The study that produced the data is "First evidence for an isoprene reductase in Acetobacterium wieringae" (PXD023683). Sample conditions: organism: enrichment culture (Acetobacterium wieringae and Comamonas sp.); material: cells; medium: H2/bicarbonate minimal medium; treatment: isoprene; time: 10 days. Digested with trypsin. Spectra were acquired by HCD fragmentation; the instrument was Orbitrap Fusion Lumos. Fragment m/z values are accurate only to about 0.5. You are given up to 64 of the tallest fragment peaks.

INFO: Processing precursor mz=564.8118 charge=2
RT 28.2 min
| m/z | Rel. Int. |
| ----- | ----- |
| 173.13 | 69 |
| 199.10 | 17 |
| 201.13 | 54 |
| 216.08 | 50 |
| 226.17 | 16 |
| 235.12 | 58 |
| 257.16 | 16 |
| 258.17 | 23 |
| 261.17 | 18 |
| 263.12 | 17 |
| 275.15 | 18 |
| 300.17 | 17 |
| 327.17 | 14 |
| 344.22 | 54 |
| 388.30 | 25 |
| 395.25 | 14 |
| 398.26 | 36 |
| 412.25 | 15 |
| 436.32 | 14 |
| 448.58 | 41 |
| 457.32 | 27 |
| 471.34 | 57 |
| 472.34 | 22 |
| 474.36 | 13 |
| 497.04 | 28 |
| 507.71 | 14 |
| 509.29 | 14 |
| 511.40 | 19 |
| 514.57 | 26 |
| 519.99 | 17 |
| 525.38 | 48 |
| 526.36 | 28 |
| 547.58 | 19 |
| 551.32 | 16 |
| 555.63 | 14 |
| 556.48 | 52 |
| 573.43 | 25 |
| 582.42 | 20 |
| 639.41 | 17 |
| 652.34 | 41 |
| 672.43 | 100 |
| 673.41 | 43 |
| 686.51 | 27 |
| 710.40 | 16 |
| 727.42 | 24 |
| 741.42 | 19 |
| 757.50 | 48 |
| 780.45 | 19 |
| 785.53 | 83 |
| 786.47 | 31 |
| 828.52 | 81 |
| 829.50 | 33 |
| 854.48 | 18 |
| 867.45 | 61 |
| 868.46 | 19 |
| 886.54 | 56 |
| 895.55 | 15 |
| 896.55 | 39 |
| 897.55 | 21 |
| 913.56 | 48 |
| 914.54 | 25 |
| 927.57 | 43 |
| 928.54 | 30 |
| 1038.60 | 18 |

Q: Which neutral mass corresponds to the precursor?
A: Taking the proton mass 1.00728 off the m/z and then multiplying by 2 gives 1127.609 Da.

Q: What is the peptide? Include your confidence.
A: TNQIFHIQK
Certainty: 0.99

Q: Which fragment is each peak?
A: b2-NH3 (199.10), b2 (216.08), y2-H2O (257.16), y2-NH3 (258.17), y2 (275.15), b3-NH3 (327.17), b3 (344.22), y3 (388.30), b4 (457.32), y8^2 (514.57), y4 (525.38), y5 (672.43), y5 iso1 (673.41), b6 (741.42), y6 (785.53), y6 iso1 (786.47), b7 (854.48), y7 (913.56), y7 iso1 (914.54)

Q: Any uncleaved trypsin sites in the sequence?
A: Zero.

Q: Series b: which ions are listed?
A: b2, b3, b4, b6 and b7.